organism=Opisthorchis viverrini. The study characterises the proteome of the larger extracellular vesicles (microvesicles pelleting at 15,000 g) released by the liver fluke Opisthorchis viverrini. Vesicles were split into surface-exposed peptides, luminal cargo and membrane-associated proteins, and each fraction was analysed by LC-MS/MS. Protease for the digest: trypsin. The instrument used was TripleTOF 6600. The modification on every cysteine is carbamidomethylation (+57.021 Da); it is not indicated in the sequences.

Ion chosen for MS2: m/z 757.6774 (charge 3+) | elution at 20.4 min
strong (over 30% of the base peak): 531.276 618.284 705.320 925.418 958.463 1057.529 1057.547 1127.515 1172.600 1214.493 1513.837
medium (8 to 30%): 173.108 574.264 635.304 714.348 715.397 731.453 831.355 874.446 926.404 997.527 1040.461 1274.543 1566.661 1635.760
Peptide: TERPTEPFVSSDGYSSPGSDR [good, 90%]
Molecular formula: C95H143N27O38; Mass error: +0.7 ppm; Share of listed intensity explained: 51%; Bonds covered: 6 of 20; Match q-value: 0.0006; Measured neutral mass: 2270.010 Da; Order taken from the database: T1-E6, P7-F8, S10-D12, G13-Y14, S16-R21
Matched peaks: 618.28 y(6) | 705.32 y(7) | 714.35 b(6) | 925.42 y(9) | 958.46 b(8) | 1040.46 b(20)-NH3^2+ | 1057.53 b(9) | 1127.52 b(10)-NH3 | 1214.49 y(12) | 1635.76 b(15)-H2O